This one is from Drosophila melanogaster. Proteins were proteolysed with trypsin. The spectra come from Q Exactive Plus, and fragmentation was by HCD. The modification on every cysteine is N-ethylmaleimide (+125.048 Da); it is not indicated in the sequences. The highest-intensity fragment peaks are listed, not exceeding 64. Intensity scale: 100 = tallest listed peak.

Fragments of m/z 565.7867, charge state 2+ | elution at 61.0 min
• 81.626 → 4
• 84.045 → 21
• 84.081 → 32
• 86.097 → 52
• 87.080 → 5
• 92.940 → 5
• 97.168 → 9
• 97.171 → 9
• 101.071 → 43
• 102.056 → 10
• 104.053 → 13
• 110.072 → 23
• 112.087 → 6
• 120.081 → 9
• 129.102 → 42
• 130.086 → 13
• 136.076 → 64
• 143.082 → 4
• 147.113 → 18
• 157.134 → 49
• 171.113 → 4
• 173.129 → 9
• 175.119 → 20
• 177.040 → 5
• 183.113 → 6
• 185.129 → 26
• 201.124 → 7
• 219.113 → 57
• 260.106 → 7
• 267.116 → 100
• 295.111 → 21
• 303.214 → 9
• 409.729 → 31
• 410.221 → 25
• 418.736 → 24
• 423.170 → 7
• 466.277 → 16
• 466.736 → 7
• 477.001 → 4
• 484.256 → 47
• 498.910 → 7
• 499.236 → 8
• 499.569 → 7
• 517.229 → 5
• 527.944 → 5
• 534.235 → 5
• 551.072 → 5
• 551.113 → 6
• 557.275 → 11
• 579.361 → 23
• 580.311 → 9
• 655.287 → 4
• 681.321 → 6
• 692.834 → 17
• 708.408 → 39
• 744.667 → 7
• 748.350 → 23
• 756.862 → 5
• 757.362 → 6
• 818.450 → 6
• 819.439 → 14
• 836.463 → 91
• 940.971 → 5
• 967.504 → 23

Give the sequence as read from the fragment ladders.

Precursor m/z = 565.7867, charge = 2+, neutral mass = 1129.559 Da.

The y series is read from the C-terminus and starts from water plus a proton (19.018):
y1 147.113: +128.095 = K
y2 303.214: +156.101 = R
y3 466.277: +163.063 = Y
y4 579.361: +113.084 = L/I
y5 708.408: +129.047 = E
y6 836.463: +128.055 = Q
y7 967.504: +131.041 = M
From: last y ion; to: whole peptide (MH+); difference: 163.06 = Y

We read the b series from the N-terminus, starting from a proton (1.007):
b2 295.111: +294.104 = maybe F + M(+15.99), or M + Y; order not shown
b3 423.170: +128.059 = Q

Assigned peptide YMQELYRK, theoretical mass 1129.559 Da. The steps do not tell L from I, so the letters chosen there are not shown by the ladders.

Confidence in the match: secure
Peak identities:
84.045 imm. E-H2O
84.081 imm. K-NH3
86.097 imm. L/I
101.071 imm. Q
102.056 imm. E
104.053 imm. M
112.087 imm. R-NH3
129.102 y1-H2O+
130.086 y1-NH3+
136.076 imm. Y
147.113 y1+
260.106 internal MQ
267.116 a2+
295.111 b2+
303.214 y2+
409.729 y6-H2O++
410.221 y6-NH3++
418.736 y6++
423.170 b3+
466.277 y3+
484.256 y7++
557.275 parent-NH3++
579.361 y4+
708.408 y5+
818.450 y6-H2O+
819.439 y6-NH3+
836.463 y6+
967.504 y7+